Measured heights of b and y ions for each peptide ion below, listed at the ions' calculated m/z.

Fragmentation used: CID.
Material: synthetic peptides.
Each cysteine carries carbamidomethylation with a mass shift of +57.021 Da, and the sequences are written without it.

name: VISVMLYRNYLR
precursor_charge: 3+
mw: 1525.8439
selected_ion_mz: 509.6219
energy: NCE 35
Peak m/z,Int.,Ion
175.119,2,y1
213.160,12,b2
226.137,1,y3²⁺
283.158,1,y4²⁺
288.203,1,y2
300.192,1,b3
361.209,1,y5²⁺
399.260,1,b4
442.741,2,y6²⁺
451.266,2,y3
499.283,3,y7²⁺
530.301,1,b5
564.803,8,y8²⁺
614.337,5,y9²⁺
620.331,1,b10²⁺
643.385,2,b6
657.853,100,y10²⁺
676.873,3,b11²⁺
714.395,7,y11²⁺
721.410,1,y5
806.448,1,b7
884.474,1,y6
962.549,1,b8
997.558,1,y7

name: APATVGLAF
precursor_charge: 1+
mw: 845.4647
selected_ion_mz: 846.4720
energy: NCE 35
Peak m/z,Int.,Ion
240.134,1,b3
341.182,9,b4
350.207,1,y3
407.229,4,y4
440.250,11,b5
497.272,8,b6
506.297,6,y5
607.345,9,y6
610.356,57,b7
678.382,2,y7
681.393,100,b8
775.435,5,y8

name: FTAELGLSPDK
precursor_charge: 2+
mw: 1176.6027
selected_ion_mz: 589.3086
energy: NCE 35
Peak m/z,Int.,Ion
249.123,22,b2
262.140,4,y2
280.158,1,y5²⁺
320.160,2,b3
359.193,39,y3
365.211,1,y7²⁺
446.225,73,y4
449.203,17,b4
465.251,6,y9²⁺
515.774,5,y10²⁺
559.309,17,y5
562.287,30,b5
616.330,93,y6
619.309,8,b6
729.414,47,y7
732.393,35,b7
819.425,21,b8
858.457,28,y8
916.477,2,b9
929.494,100,y9
1030.542,8,y10
1031.504,9,b10